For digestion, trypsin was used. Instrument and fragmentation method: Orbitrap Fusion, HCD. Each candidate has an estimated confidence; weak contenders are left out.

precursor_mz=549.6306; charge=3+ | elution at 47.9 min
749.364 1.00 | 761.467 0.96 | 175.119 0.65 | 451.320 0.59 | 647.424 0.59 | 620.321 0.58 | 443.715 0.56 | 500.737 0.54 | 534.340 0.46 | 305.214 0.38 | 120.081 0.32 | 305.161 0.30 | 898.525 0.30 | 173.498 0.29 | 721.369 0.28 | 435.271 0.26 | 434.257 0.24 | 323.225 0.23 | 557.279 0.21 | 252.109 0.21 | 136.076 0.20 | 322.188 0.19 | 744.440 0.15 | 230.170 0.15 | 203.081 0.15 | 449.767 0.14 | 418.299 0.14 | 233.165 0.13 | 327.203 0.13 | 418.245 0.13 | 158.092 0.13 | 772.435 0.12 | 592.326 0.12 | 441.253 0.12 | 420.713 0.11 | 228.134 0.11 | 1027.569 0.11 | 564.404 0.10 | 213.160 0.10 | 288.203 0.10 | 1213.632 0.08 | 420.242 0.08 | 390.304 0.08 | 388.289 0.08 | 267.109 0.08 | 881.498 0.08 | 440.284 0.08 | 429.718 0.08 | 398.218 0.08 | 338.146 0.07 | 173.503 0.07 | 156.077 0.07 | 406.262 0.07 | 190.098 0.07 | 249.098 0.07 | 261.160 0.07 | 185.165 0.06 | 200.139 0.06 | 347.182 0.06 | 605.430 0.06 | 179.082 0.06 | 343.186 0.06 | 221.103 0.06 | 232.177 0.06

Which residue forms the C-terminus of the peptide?
R, that is, arginine.

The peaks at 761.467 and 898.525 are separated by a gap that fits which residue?
The separation is 137.058, consistent with histidine (H) at residue mass 137.059.

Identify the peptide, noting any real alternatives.
- [TMTpro]-EDAEHNLVLFR: 0.99

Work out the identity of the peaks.
749.364 b4, 761.467 y6, 175.119 y1, 647.424 y5, 620.321 b3, 443.715 b5^2, 500.737 b6^2, 534.340 y4, 305.214 cleaved tag, 120.081 imm F, 305.161 y2-NH3, 898.525 y7, 721.369 a4, 435.271 y3, 434.257 b1, 557.279 b7^2, 252.109 int HN, 322.188 y2, 744.440 y6-NH3, 449.767 y7^2, 233.165 int LF-CO, 327.203 int NLV, 418.245 y3-NH3, 158.092 y1-NH3, 592.326 a3, 441.253 y7-NH3^2, 228.134 int NL, 1027.569 y8, 213.160 int LV, 1213.632 y10, 267.109 int EH, 881.498 y7-NH3, 440.284 int NLVL, 338.146 int AEH, 406.262 a1, 249.098 int EH-H2O, 261.160 int LF, 185.165 int LV-CO, 200.139 int NL-CO